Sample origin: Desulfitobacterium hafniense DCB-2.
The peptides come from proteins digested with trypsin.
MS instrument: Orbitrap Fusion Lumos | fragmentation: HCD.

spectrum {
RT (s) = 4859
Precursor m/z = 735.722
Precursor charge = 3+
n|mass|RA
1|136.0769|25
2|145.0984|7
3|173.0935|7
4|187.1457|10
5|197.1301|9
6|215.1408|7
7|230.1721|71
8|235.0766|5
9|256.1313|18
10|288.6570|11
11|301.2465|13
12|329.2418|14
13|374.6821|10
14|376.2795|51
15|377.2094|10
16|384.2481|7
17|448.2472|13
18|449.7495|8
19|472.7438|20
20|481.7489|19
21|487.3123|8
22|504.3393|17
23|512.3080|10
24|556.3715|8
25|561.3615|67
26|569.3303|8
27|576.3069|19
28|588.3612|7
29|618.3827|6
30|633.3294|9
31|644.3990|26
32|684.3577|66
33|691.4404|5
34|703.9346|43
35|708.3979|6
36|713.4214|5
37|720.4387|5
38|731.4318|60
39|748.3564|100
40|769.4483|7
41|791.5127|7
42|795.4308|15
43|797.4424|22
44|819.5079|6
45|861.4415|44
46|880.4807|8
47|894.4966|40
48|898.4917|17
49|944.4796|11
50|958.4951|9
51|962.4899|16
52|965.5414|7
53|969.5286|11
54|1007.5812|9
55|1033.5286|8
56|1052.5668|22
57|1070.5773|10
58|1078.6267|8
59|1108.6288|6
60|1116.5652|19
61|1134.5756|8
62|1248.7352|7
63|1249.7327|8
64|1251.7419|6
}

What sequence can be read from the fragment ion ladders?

The precursor appears at m/z 735.722 with charge 3+; its neutral mass is 2204.144 Da.

For the y series, read from the C-terminus and start from water plus a proton (19.018):
y1 376.2795: +357.2617 = K(+229.16)
y2 504.3393: +128.0598 = Q
y3 561.3615: +57.0222 = G
y4 708.3979: +147.0364 = M(+15.99)
y5 795.4308: +87.0329 = S
y6 958.4951: +163.0643 = Y
Going from the last y ion to the whole peptide (MH+): 1246.66 = an unresolved gap

b ions: N-terminus first, starting mass one proton (1.007):
b1 377.2094: +376.2021 = M(+15.99) with the terminal +229.16
b2 448.2472: +71.0378 = A
b3 576.3069: +128.0597 = Q
b4 633.3294: +57.0225 = G
b5 748.3564: +115.0270 = D
b6 861.4415: +113.0851 = L/I
b7 962.4899: +101.0484 = T
b8 1033.5286: +71.0387 = A
b9 1134.5756: +101.0470 = T

Joining the ladders at b 1134.5756 and y 958.4951: 113.09 = L/I

The matched sequence, [TMT6plex]-M[Oxidation]AQGDLTATLYSM[Oxidation]GQK[TMT6plex], has a theoretical mass of 2204.122 Da. Note that the steps do not separate L from I.

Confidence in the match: firm
Peak labels:
* 136.0769 = Imm-Y
* 230.1721 = whole tag
* 376.2795 = y1
* 377.2094 = b1
* 384.2481 = b2-64
* 448.2472 = b2
* 487.3123 = y2-17
* 504.3393 = y2
* 512.3080 = b3-64
* 561.3615 = y3
* 569.3303 = b4-64
* 576.3069 = b3
* 633.3294 = b4
* 644.3990 = y4-64
* 684.3577 = b5-64
* 708.3979 = y4
* 731.4318 = y5-64
* 748.3564 = b5
* 795.4308 = y5
* 797.4424 = b6-64
* 861.4415 = b6
* 894.4966 = y6-64
* 898.4917 = b7-64
* 944.4796 = b7-18
* 958.4951 = y6
* 962.4899 = b7
* 969.5286 = b8-64
* 1007.5812 = y7-64
* 1033.5286 = b8
* 1070.5773 = b9-64
* 1108.6288 = y8-64
* 1116.5652 = b9-18
* 1134.5756 = b9